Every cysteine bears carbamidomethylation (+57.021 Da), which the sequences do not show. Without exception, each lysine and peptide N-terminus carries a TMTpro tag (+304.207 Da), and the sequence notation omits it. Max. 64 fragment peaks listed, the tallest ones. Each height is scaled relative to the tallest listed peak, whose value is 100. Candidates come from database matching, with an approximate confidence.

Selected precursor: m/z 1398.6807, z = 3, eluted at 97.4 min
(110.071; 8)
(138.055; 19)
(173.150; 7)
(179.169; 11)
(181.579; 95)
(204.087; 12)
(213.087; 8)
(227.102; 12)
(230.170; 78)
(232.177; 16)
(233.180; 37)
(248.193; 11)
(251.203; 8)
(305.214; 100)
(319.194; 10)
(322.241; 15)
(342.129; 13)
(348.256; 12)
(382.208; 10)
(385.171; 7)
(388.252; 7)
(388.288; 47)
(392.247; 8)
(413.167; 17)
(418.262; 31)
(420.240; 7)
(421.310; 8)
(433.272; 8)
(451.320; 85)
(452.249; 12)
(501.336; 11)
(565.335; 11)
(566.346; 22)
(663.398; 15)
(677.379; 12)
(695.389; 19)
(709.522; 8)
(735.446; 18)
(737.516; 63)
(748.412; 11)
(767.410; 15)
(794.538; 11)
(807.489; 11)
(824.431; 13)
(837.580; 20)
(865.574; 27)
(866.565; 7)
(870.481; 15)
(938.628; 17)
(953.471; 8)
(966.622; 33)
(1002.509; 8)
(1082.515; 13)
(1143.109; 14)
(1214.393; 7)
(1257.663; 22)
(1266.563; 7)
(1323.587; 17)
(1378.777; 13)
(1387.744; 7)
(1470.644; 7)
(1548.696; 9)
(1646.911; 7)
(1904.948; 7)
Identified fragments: 451.320 is y1+ +K, 566.346 is y2+ +D, 695.389 is y3+ +E, 824.431 is y4+ +E, 953.471 is y5+ +E, 1082.515 is y6+ +E, 737.516 is b1+ +K, 794.538 is b2+ +G, 865.574 is b3+ +A, 966.622 is b4+ +T, 1378.777 is b8+, 1143.109 is b13++, 677.379 is y3-H2O+, 1266.563 is y8-H3PO4+, 1323.587 is y9-H3PO4+, 1470.644 is y10-H3PO4+, 709.522 is a1+, 837.580 is a3+, 938.628 is a4+, 413.167 is internal PAED, 305.214 is intact tag
Assignment: KGATPAEDDEDKDIDLFGS(ph)DEEEEDK [firm, 99%]
Molecular formula: C151[13C]28H282N33[15N]8O70P
Precursor error: -0.1 ppm
Bonds covered: 12 of 25
From protein: Elongation factor 1-delta (Eef1d, P57776)
Neutral mass: 4193.020 Da
Order not fixed by the main ion series: P5-D8, D9-D13, I14-D20

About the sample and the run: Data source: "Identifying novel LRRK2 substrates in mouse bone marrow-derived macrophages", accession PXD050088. The sample under study is from Mus musculus. Recorded for this sample: material: bone marrow-derived macrophages. Proteins were cut into peptides with trypsin. The instrument in this experiment was Orbitrap Eclipse; ions were fragmented by HCD.